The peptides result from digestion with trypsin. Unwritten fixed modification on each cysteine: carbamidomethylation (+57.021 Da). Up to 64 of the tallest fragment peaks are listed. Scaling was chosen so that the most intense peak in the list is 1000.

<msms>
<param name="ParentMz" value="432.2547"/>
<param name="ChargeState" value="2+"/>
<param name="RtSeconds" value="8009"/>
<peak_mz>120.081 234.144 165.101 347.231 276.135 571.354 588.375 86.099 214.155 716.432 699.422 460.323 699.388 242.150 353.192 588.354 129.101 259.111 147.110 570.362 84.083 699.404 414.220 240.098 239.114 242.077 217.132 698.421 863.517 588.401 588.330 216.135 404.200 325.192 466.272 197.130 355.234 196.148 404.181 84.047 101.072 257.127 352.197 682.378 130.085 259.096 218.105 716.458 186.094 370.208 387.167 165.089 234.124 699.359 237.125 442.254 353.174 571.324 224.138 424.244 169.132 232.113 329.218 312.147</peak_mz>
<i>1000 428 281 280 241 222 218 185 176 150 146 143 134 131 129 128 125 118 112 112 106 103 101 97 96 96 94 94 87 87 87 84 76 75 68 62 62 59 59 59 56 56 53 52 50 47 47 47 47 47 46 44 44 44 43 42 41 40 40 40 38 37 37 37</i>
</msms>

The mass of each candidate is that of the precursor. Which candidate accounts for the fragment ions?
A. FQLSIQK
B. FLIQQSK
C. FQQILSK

C - FQQILSK. Matching b and y ions: 4 for A, 3 for B and 8 for C.

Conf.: high
Fragment annotation:
Imm-Q-NH3 84.047
Imm-K-NH3 84.083
Imm-L/I 86.099
Imm-Q 101.072
Imm-F 120.081
y1-H2O 129.101
y1-NH3 130.085
y1 147.110
internal-QI-CO 214.155
y2-H2O 216.135
y2 234.144
internal-QI 242.150
internal-QQ 257.127
b2-NH3 259.111
b2 276.135
y3-H2O 329.218
y3 347.231
internal-QIL 355.234
internal-QQI 370.208
b3-NH3 387.167
b3 404.200
y4 460.323
y5-H2O 570.362
y5-NH3 571.354
y5 588.375
y6-H2O 698.421
b6-H2O 699.388
y6-NH3 699.404
y6 716.432